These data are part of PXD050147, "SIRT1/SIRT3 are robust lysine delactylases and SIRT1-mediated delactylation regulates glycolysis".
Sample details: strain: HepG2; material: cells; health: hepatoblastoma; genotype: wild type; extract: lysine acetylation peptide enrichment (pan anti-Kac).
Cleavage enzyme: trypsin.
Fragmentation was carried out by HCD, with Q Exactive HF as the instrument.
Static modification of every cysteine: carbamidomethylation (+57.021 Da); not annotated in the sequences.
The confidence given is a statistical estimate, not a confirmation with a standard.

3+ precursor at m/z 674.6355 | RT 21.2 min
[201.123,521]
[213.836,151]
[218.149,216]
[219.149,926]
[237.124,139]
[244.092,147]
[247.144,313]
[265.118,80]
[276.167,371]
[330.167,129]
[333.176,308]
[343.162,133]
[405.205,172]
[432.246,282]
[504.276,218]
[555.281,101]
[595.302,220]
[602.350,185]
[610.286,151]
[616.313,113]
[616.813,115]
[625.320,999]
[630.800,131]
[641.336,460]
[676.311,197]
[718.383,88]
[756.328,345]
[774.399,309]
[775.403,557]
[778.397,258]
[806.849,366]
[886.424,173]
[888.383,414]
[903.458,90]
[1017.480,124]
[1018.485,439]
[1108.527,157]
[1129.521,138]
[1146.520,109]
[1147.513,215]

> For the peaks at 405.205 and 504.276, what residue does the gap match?
A gap of 99.071 fits valine (V), residue mass 99.068.

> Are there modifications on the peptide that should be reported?
Reportable modification: yes; acetylation on K9.

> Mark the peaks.
276.167 = y2, 405.205 = y3, 504.276 = y4, 641.336 = y5, 778.397 = y6, 1108.527 = y8, 676.311 = y10^2+, 756.328 = y11^2+, 806.849 = y12^2+, 888.383 = y13^2+, 247.144 = b2, 610.286 = y9-H2O^2+, 219.149 = a2, 237.124 = int. YT-CO, 244.092 = int. NE, 265.118 = int. YT, 330.167 = int. VET

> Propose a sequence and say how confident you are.
- FVYTCNECK[Acetyl]HHVETR, confident, 99%

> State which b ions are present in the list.
b2.

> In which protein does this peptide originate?
Histone acetyltransferase p300 (EP300, Q09472), residues 1666 to 1680 (shared; other genes: 1).

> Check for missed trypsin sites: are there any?
Count: 0.

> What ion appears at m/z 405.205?
The peak at m/z 405.205 is the ion y3, which here means the last 3 residues (ETR), charge 1+.